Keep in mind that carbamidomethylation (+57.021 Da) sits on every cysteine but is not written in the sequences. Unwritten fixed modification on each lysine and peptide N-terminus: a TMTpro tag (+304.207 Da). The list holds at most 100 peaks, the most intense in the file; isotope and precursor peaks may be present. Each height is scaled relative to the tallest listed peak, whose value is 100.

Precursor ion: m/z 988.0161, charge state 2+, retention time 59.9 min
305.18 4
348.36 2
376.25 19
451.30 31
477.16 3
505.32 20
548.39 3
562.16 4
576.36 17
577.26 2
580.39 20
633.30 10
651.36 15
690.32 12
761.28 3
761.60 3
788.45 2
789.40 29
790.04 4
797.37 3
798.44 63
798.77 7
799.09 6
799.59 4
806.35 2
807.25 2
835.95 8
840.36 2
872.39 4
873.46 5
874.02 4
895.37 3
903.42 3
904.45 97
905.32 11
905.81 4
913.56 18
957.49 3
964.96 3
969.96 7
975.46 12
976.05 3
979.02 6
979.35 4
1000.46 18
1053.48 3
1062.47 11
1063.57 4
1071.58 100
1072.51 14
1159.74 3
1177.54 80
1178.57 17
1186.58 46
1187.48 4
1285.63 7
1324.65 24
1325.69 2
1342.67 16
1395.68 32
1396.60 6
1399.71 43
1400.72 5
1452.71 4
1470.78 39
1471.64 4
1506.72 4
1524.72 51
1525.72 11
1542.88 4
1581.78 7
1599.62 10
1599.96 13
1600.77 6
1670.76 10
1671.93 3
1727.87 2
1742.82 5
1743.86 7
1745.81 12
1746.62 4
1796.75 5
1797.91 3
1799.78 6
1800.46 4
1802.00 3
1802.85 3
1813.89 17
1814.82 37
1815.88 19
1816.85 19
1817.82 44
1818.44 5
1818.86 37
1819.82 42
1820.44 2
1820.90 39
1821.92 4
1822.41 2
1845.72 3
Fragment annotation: y(7) 1071.58 | b(7) 904.45 | b(10) 1177.54 | y(4) 798.44 | b(13) 1524.72 | y(8) 1186.58 | y(11) 1399.71 | y(12) 1470.78 | b(12) 1395.68 | y(1) 451.30 | b(6) 789.40 | b(11) 1324.65 | b(2) 505.32 | y(2) 580.39 | b(1) 376.25 | y(6) 1000.46 | y(5) 913.56 | b(3) 576.36 | b(10) isotope 1178.57 | y(10) 1342.67 | y(3) 651.36 | y(7) isotope 1072.51 | y(13) 1599.96 | b(5) 690.32 | b(8) 975.46 | b(9) 1062.47 | b(7) isotope 905.32 | b(13) isotope 1525.72 | b(4) 633.30 | y(9) 1285.63 | y(13)-H2O 1581.78 | y(13) isotope 1600.77 | precursor-H2O++ 979.02 | b(12) isotope 1396.60 | y(11) isotope 1400.72 | y(12) isotope 1471.64 | y(12)-H2O 1452.71 | y(8) isotope 1187.48 | b(13)-H2O 1506.72 | b(9) isotope 1063.57 | a(6) 761.60 | y(7)-H2O 1053.48 | b(8)-H2O 957.49 | a(3) 548.39 | b(3) isotope 577.26 | a(1) 348.36
Possible sequences:
- AEAGGVDASDFAEK - 0.99
Calculated mass: 1974.0191 Da; Mass error: -0.8 ppm; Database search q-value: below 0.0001; Source protein: Peptide chain release factor 2 (prfB, A0A291Q8M4); Organism: Streptomyces formicae; Observed mass: 1974.018 Da; Residues whose order the peaks leave open: none

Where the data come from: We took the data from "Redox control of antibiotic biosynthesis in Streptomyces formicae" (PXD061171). The sample material stems from Streptomyces formicae. The study examines how the formicamycin biosynthetic gene cluster in Streptomyces formicae is regulated by its pathway-specific regulators, including the redox-sensitive MarR-family repressor ForJ. Whole-cell proteomics compared wild type with a forJ deletion mutant grown on solid medium, using TMT16plex multiplexing with high-pH reversed-phase fractionation. Conditions of this sample: material: whole-cell biomass; medium: SFM agar; time: 5 days growth. Proteolytic enzyme: trypsin. Setup: Orbitrap Eclipse, CID. Fragments were measured at unit resolution, so match them within 0.5 m/z.